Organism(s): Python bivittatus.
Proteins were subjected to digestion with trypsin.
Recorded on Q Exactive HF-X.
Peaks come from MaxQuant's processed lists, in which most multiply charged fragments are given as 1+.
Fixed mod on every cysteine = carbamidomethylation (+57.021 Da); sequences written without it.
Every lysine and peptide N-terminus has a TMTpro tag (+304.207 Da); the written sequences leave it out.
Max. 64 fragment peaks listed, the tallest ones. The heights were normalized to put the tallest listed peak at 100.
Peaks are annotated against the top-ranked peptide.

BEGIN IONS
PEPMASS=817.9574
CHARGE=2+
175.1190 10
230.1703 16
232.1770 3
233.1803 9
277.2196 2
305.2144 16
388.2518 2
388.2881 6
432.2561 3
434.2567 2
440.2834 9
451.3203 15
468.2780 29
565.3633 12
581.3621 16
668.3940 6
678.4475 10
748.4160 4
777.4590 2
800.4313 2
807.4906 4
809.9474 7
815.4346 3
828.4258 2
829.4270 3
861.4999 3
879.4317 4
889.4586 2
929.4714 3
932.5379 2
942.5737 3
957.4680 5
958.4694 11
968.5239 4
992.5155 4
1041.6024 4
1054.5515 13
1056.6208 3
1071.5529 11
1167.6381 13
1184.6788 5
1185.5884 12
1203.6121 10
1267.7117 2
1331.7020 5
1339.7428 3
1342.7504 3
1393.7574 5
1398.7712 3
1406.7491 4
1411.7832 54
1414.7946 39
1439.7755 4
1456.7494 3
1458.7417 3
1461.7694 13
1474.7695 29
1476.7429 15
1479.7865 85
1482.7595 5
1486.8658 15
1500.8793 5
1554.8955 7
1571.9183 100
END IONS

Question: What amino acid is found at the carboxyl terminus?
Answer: K (lysine).

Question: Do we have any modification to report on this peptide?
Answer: Modifications to report: none.

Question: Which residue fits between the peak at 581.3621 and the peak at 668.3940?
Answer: They sit 87.0319 apart, and that matches serine (S) (residue mass 87.0320).

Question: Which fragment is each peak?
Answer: {"305.2144": "whole tag", "440.2834": "a1", "451.3203": "y1", "468.2780": "b1", "565.3633": "y2", "581.3621": "b2", "668.3940": "b3", "678.4475": "y3", "800.4313": "a4", "807.4906": "y4", "828.4258": "b4", "929.4714": "a5", "957.4680": "b5", "1054.5515": "y6", "1167.6381": "y7"}

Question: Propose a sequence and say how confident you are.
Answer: YLSCELNK, 0.99

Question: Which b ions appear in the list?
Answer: b1, b2, b3, b4 and b5.

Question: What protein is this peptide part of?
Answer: Titin (TTN, A0A9F5I8Y1), residues 10524 to 10531.

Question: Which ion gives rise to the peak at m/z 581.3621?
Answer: Identity of m/z 581.3621: b2 - the first 2 residues (YL), charge 1+.